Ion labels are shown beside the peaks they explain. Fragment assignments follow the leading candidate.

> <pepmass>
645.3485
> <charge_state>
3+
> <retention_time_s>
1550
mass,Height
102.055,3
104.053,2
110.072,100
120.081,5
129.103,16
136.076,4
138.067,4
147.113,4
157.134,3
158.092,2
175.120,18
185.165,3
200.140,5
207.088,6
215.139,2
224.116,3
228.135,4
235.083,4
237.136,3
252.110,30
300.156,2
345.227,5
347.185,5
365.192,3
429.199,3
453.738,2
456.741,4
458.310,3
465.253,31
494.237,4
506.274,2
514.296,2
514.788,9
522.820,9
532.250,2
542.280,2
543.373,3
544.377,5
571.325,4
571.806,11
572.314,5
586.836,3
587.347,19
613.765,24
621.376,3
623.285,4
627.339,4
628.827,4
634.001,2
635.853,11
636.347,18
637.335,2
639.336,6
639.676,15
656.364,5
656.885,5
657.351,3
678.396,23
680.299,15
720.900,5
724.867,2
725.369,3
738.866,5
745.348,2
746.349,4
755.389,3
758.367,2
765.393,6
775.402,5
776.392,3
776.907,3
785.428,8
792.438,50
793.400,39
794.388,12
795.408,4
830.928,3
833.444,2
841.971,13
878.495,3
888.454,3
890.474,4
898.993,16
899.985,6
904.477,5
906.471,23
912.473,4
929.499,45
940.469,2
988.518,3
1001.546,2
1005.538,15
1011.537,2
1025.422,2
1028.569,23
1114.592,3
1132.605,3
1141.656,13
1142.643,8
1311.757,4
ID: no confident match

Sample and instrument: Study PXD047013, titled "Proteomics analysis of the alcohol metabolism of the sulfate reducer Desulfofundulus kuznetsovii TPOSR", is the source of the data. The material is from Desulfofundulus sp. TPOSR. Experimental condition: strain: TPOSR (DSM 110707); genome: GCF_011393055.1; material: cells; treatment: lactate (20 mM) as electron donor; time: mid-exponential phase. The proteins had been digested by trypsin. Run on Orbitrap Exploris 480, fragmented with HCD.